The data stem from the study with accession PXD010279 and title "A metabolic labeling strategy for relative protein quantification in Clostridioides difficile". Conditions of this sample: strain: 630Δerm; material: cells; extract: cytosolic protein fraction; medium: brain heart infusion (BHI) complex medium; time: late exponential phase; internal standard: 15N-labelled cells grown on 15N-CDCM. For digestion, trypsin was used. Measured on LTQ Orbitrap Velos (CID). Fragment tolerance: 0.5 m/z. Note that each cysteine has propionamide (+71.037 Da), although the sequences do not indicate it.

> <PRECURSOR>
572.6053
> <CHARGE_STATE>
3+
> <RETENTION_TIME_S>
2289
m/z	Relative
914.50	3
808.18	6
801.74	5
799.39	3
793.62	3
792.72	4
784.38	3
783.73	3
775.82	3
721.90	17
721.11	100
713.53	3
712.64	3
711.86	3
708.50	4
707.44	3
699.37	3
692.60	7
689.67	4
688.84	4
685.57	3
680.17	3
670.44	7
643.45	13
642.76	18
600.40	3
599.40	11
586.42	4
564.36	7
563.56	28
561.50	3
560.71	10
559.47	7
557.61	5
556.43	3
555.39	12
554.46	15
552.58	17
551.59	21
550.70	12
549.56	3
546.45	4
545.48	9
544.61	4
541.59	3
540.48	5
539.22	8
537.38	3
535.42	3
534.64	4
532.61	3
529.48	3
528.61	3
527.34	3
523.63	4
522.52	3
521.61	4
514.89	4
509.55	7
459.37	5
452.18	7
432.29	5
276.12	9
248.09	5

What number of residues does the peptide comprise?
15 residues.

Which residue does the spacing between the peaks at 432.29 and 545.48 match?
The spacing comes out at 113.19. That corresponds to leucine or isoleucine (L/I), residue mass 113.08.

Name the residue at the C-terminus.
It is lysine (K).

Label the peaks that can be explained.
y5 at 599.40, y6 at 670.44, y8 at 914.50, y11++ at 642.76, y13++ at 721.11, b2 at 276.12, b4 at 432.29, b5 at 545.48, b10-H2O++ or b10-NH3++ at 550.70, b5 M+1 at 546.45, y5 M+1 at 600.40

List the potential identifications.
TCGVIEKDEAFGM(+15.99)TK
Chance of being right: 99%
Other candidates: none

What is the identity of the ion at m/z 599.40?
m/z 599.40 is identified as y5, representing the last 5 residues (FGMTK), charge 1+.

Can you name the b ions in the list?
b2, b4 and b5.

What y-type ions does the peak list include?
y5, y6, y8, y11 and y13.

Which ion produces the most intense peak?
m/z: 721.11 | Ion: y13++ | Description: the last 13 residues (GVIEKDEAFGMTK), charge 2+